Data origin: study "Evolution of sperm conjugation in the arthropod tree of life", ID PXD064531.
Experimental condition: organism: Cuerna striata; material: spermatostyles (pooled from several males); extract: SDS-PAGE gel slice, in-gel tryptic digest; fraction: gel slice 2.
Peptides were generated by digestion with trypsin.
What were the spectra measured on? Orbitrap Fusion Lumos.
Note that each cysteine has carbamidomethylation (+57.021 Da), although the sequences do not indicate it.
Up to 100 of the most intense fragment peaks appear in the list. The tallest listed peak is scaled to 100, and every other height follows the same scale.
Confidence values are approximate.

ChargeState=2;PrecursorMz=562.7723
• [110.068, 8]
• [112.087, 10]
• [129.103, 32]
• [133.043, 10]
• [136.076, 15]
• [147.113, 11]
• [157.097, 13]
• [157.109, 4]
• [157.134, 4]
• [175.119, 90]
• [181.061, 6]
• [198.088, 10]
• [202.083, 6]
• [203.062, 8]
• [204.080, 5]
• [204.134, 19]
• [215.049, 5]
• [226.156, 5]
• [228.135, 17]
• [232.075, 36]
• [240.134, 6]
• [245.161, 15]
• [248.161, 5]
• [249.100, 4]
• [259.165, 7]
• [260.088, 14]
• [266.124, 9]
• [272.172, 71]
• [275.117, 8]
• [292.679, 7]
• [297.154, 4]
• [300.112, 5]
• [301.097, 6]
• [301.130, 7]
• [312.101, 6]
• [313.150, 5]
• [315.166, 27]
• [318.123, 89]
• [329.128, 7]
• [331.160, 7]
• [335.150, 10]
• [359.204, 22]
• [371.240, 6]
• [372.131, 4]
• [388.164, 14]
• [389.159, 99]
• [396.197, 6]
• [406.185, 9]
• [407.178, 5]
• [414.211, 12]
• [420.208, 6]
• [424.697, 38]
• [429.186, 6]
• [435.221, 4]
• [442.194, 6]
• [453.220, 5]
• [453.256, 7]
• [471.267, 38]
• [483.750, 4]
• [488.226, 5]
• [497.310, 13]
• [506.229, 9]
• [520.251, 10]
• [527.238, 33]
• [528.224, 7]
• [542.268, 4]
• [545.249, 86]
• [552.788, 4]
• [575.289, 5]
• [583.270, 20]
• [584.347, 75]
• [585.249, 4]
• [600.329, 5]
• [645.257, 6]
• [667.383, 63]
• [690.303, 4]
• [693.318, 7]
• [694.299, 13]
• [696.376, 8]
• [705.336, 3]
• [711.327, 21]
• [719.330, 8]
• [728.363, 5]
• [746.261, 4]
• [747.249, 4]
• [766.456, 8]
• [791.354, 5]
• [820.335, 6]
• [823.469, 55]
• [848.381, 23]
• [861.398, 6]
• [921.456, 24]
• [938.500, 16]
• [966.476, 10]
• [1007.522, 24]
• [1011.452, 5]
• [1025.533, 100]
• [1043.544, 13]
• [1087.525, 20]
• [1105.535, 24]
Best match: LYHQYSEGK (strong, 90%)
Mods: none | Chemical formula: C51H73N13O16 | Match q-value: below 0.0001 | Neutral mass: 1123.530 Da
Peak identities: y(1) = 147.113, y(2) = 204.134, y(4) = 420.208, y(5) = 583.270, y(6) = 711.327, y(7) = 848.381, y(7)²⁺ = 424.697, y(8) = 1011.452, y(8)²⁺ = 506.229, b(3) = 414.211, b(4) = 542.268, b(5) = 705.336, y(1)-H2O = 129.103, y(3)-H2O = 315.166, y(6)-H2O = 693.318, y(6)-NH3 = 694.299, b(3)-H2O = 396.197, imm(Y) = 136.076